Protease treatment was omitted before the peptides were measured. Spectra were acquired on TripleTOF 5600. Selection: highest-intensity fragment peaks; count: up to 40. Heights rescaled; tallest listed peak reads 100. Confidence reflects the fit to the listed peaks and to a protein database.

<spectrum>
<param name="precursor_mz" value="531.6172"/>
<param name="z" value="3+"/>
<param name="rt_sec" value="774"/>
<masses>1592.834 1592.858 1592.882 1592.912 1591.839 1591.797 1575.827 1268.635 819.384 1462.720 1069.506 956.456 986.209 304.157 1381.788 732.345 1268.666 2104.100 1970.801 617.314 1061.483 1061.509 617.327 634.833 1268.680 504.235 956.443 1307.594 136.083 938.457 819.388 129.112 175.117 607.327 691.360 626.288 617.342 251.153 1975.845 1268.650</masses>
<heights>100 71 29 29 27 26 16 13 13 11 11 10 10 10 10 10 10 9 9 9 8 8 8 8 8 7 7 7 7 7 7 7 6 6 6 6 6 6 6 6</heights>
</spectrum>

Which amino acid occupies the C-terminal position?
It is arginine (R).

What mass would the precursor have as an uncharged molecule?
1591.830 Da, where the mass equals 3 times (m/z − 1.00728).

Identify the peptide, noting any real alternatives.
NPIAKIHSDLAEER, firm, 99%

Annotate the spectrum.
129.112  imm R
175.117  y1
304.157  y2
504.235  y4
617.327  y5
634.833  y11++
691.360  y12++
732.345  y6
819.384  y7
938.457  y8-H2O
956.443  y8
1069.506  y9
1268.666  y11
1381.788  y12
1592.834  prec

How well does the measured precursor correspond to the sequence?
The deviation from the calculated m/z of 531.6179 is -1.3 ppm.

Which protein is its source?
Desmoglein-2 (DSG2, Q14126), residues 68 to 81.

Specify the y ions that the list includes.
y1, y2, y4, y5, y6, y7, y8, y9, y11 and y12.

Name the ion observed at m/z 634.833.
m/z 634.833 is assigned as y11++, that is, the last 11 residues (AKIHSDLAEER), charge 2+.